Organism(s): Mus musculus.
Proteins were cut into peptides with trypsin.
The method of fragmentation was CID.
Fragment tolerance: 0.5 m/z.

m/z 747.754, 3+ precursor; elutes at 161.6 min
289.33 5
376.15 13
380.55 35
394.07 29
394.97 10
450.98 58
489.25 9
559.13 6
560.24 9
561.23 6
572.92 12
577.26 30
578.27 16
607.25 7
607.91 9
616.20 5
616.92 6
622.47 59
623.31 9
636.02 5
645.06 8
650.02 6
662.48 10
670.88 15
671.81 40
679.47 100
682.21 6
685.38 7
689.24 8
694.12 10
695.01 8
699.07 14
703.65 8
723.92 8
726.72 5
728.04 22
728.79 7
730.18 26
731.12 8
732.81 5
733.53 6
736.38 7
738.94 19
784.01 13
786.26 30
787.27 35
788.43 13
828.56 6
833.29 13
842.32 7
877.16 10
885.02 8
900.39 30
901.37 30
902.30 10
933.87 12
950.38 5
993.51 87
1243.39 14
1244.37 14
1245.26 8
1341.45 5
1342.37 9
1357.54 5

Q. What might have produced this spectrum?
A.
1) (tmt)-LPHPILPFSGS(ph)PEALK(tmt) 0.85
2) (tmt)-LPHPILPFS(ph)GSPEALK(tmt) 0.10
The peaks do not settle the modification site.

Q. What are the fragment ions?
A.
y1+: 376.15
b5++ or y5++: 394.07
b6++: 450.98
y2+: 489.25
b3-H2O+: 559.13
y3+: 560.24
b8++: 572.92
b3+: 577.26
b9-H2O++: 607.25
b9++: 616.20
y9++ or y10-H3PO4++: 622.47
b10++: 645.06
y10++: 671.81
b11-H3PO4++: 679.47
y4+: 689.24
y13-H3PO4++ or y12++: 784.01
y5+: 786.26
b5+: 787.27
b5+ isotope: 788.43
y13++: 833.29
b14++: 877.16
b6+: 900.39
y14++: 901.37
b15++: 933.87
y9+: 1244.37
y9+ isotope: 1245.26
y10+: 1341.45
b11-H3PO4+: 1357.54

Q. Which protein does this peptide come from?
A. FYVE, RhoGEF and PH domain-containing protein 6 (Fgd6, Q69ZL1), residues 547 to 562.

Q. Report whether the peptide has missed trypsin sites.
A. It has none.

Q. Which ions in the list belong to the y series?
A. y1, y2, y3, y4, y5, y9, y10, y13 and y14.